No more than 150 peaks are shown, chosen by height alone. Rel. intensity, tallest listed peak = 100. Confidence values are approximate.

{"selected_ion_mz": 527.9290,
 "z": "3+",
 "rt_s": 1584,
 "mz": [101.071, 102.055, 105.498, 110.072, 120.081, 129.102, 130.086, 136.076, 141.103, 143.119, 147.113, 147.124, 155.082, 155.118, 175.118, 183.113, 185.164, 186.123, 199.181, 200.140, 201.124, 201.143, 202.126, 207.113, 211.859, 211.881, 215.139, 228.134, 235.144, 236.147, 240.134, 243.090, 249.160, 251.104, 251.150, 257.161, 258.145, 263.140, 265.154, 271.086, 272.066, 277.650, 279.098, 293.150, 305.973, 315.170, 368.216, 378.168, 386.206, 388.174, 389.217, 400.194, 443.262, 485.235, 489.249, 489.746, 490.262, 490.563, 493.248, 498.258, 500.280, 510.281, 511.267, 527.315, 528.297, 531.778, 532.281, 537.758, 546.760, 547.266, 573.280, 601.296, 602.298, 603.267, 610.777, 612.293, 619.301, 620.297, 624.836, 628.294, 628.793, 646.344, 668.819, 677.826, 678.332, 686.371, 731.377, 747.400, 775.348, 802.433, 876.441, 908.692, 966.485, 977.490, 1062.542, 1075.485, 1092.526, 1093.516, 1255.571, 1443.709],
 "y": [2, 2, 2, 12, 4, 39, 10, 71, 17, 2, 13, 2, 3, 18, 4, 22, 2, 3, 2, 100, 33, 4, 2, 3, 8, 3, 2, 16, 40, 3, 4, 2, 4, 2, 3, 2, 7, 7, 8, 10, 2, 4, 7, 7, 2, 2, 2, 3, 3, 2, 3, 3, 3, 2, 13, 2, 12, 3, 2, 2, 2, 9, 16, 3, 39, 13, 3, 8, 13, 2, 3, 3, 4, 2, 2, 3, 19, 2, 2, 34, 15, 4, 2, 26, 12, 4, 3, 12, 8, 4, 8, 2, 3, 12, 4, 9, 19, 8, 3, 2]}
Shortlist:
1. NIVYN[Deamidated]TEKETNQK - almost certain
Chemical formula: C67H108N18O26
Calculated monoisotopic mass: 1580.7682 Da
Intensity explained: 60%
Bonds covered: 10 of 12
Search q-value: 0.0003
Source protein: Anaerobic ribonucleoside triphosphate reductase (nrdD, Q18CJ6)
Location: 275-287
Species: Clostridioides difficile
Stretches of unproven order: N1-I2, N11-Q12
What each peak is: 147.11 [y1] | 389.22 [y3] | 619.30 [y5] | 747.40 [y6] | 876.44 [y7] | 977.49 [y8] | 489.25 [y8++] | 1255.57 [y10] | 628.29 [y10++] | 677.83 [y11++] | 228.13 [b2] | 490.26 [b4] | 1092.53 [b9] | 546.76 [b9++] | 129.10 [y1-H2O] | 130.09 [y1-NH3] | 257.16 [y2-H2O] | 258.15 [y2-NH3] | 601.30 [y5-H2O] | 668.82 [y11-H2O++] | 1075.49 [b9-NH3] | 537.76 [b9-H2O++] | 200.14 [a2] | 235.14 [VY-CO internal] | 251.10 [YN[Deamidated]-CO internal] | 263.14 [VY internal] | 279.10 [YN[Deamidated] internal] | 378.17 [VYN[Deamidated] internal] | 101.07 [Imm-Q] | 102.06 [Imm-E] | 136.08 [Imm-Y] | 201.14 [a2 iso1] | 236.15 [VY-CO internal iso1] | 547.27 [b9++ iso1] | 628.79 [y10++ iso1] | 678.33 [y11++ iso1]

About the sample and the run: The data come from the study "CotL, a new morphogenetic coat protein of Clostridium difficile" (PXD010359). Derived from Clostridioides difficile 630. Sample details: strain: 630; material: spores; extract: total spore proteins, urea 8 M. Digestion enzyme: trypsin. Measured on Q Exactive HF (HCD).